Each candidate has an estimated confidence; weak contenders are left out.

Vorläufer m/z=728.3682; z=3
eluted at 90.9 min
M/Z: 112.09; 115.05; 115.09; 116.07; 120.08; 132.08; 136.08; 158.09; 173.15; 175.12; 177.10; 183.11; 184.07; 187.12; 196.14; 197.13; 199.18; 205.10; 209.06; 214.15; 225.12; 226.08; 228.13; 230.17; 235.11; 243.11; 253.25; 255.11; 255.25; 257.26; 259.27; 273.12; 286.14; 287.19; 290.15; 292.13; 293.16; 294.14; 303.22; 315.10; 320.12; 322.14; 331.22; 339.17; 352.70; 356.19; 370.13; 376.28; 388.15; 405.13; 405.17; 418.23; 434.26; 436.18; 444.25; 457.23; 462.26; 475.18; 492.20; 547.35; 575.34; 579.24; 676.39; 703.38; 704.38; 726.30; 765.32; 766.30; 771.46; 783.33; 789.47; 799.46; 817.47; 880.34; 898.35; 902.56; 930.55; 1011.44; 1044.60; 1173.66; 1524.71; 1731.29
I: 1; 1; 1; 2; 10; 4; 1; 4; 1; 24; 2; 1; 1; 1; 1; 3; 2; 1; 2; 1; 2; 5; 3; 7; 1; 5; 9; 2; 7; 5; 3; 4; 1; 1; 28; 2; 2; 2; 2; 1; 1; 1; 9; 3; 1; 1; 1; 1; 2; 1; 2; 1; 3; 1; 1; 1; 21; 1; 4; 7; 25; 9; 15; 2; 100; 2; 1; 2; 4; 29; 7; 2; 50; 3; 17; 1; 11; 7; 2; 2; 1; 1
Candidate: (tmt)-TMLELLNQLDGFSSDDR (99%)
Modified residues: a TMT 6/10/11-plex tag on the N-terminus | Chemical formula: C90[13C]4H152N23[15N]O33S | Precursor mass error: +2.2 ppm | Cleavages seen: 16 of 16 | From protein: TATA-binding protein (KIW84_015806, A0A9D5H0W8) | Location: 293-309 | Taxon: Pisum sativum | Stretches of unproven order: none
Annotation: 175.12 y1, 290.15 y2, 405.17 y3, 492.20 y4, 579.24 y5, 726.30 y6, 783.33 y7, 898.35 y8, 1011.44 y9, 331.22 b1, 462.26 b2, 575.34 b3, 704.38 b4, 817.47 b5, 930.55 b6, 1044.60 b7, 158.09 y1-NH3, 273.12 y2-NH3, 388.15 y3-NH3, 475.18 y4-NH3, 765.32 y7-H2O, 766.30 y7-NH3, 880.34 y8-H2O, 444.25 b2-H2O, 799.46 b5-H2O, 303.22 a1, 434.26 a2, 547.35 a3, 676.39 a4, 789.47 a5, 902.56 a6, 177.10 internal-GF-CO, 205.10 internal-GF, 228.13 internal-LN, 235.11 internal-FS, 243.11 internal-NQ, 286.14 internal-LDG, 292.13 internal-GFS, 320.12 internal-DGF, 322.14 internal-FSS, 356.19 internal-LNQ, 405.13 internal-SSDD, 112.09 imm R-NH3, 120.08 imm F, 230.17 intact tag

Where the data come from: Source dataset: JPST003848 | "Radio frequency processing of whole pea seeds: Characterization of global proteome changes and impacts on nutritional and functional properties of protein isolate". The sample was taken from Lathyrus oleraceus subsp. oleraceus. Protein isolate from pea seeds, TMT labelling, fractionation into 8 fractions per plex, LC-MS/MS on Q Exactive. Recorded for this sample: material: seed protein isolate. The digestion used trypsin. The mass spectrometer was Q Exactive.